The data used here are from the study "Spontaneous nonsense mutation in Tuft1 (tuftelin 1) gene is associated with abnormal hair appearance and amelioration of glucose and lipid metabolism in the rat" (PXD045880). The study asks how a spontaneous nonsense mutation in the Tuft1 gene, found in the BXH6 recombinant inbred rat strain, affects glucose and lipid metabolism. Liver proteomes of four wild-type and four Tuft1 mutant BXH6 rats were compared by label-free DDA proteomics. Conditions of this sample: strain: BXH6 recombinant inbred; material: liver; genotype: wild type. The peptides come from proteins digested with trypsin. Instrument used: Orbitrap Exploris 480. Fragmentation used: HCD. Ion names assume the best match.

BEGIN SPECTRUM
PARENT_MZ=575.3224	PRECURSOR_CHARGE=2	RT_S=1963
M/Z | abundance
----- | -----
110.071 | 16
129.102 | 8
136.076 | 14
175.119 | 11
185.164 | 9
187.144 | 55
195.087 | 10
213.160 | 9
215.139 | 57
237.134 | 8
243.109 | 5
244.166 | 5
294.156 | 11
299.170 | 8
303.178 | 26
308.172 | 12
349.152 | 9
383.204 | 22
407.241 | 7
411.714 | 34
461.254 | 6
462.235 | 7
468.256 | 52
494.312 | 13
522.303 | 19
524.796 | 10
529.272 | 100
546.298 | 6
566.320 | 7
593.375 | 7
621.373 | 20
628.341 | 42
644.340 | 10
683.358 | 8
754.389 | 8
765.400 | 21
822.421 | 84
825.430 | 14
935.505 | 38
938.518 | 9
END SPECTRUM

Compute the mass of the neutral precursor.
(m/z − 1.00728) × 2 = 1148.630 Da.

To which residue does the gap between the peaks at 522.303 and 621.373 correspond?
The interval measures 99.070 and matches valine (V), residue mass 99.068.

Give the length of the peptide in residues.
Residues: 10.

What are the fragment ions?
y_1 +R = 175.119, y_2 +Q = 303.178, y_4 +PE = 529.272, y_5 +V = 628.341, y_6 +H = 765.400, y_6²⁺ = 383.204, y_7 +G = 822.421, y_7²⁺ = 411.714, y_8 +I = 935.505, y_8²⁺ = 468.256, y_9²⁺ +L = 524.796, b_2 +TL = 215.139, b_5 +IGH = 522.303, b_6 +V = 621.373, a_2 = 187.144, a_5 = 494.312, a_6 = 593.375, parent-H2O²⁺ = 566.320, internal-GH = 195.087, internal-HV = 237.134, internal-GHV = 294.156, internal-IGH = 308.172, internal-IGHV = 407.241, immonium H = 110.071

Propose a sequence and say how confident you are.
1. TLIGHVPEQR, 0.99
Likely also present: VLIAAHGNSLR [z=2] - b_2 = 213.160, y_5 = 546.298, y_6 = 683.358, y_8 = 825.430, y_9 = 938.518